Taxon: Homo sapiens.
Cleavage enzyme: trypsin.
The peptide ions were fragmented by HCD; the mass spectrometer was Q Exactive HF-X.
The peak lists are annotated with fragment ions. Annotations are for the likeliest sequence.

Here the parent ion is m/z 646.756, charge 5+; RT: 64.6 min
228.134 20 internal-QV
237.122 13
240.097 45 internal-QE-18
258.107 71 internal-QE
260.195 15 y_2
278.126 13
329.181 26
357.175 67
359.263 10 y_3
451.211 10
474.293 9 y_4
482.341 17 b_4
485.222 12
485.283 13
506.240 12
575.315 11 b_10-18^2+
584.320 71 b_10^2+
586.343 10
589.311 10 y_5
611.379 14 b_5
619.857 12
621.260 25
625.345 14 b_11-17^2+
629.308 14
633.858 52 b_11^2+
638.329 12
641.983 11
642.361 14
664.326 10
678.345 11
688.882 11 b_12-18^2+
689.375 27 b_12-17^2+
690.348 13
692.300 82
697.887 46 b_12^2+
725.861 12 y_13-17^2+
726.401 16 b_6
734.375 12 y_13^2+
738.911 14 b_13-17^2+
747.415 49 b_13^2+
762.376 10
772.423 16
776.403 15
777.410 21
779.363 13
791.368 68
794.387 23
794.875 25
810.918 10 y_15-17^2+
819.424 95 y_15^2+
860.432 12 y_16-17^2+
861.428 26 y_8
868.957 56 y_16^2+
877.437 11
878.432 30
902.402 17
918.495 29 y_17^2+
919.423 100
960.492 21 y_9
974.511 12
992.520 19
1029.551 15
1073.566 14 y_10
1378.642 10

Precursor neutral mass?
Take the m/z, subtract 1.00728, multiply what remains by 5, and you get 3228.744 Da.

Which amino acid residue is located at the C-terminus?
That is lysine (K).

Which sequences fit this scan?
LRVLEDGKQQVQVVGLQEHLVNSADDVIK
Confidence in the match: high
Also possible: n/a

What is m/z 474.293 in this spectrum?
m/z 474.293 is due to y_4, that is, the last 4 residues (DVIK), charge 1+.

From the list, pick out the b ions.
b4, b5, b6, b10, b11, b12 and b13.